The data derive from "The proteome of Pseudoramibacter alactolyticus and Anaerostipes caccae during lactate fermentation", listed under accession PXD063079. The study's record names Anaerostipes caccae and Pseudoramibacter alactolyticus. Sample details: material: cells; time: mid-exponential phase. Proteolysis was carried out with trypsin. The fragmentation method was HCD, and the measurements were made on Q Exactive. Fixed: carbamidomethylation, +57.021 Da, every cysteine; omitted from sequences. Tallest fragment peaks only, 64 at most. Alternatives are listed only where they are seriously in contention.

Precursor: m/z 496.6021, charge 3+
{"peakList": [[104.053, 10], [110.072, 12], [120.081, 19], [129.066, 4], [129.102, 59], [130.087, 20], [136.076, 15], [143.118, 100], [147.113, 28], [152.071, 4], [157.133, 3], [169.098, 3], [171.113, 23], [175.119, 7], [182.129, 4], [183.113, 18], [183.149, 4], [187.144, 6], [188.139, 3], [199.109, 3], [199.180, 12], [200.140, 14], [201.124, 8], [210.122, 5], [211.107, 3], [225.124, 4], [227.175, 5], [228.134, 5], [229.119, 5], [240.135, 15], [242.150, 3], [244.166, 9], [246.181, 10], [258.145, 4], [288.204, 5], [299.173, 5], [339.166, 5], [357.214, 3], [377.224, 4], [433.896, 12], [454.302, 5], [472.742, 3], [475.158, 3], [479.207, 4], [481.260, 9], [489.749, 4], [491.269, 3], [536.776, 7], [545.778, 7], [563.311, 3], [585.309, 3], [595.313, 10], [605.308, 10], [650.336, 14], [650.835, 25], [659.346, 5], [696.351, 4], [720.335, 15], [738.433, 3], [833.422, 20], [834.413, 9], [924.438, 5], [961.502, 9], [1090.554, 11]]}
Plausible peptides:
1) GLQVEKLDNNMVK | secure
Molecular formula: C63H110N18O21S | Error: +2.1 ppm | Source protein: Trigger factor (tig, B0MBM3) | Residues: 2-14 | Organism: Anaerostipes caccae | Residues whose order the peaks leave open: G1-L2
Peak assignments: 104.053: immonium M, 129.102: y1-H2O, 130.087: y1-NH3, 143.118: a2, 147.113: y1, 171.113: b2, 200.140: internal QV-CO, 201.124: internal VE-CO, 211.107: internal VE-H2O, 228.134: internal QV, 229.119: internal VE, 240.135: internal EK-H2O, 242.150: internal LQ, 246.181: y2, 258.145: internal EK, 299.173: b3, 357.214: internal VEK, 377.224: y3, 472.742: y8-NH3^2, 475.158: internal DNNM, 481.260: y8^2, 491.269: y4, 536.776: y9-H2O^2, 545.778: y9^2, 595.313: y10^2, 605.308: y5, 650.336: y11-H2O^2, 650.835: y11-NH3^2, 659.346: y11^2, 720.335: y6, 833.422: y7, 961.502: y8, 1090.554: y9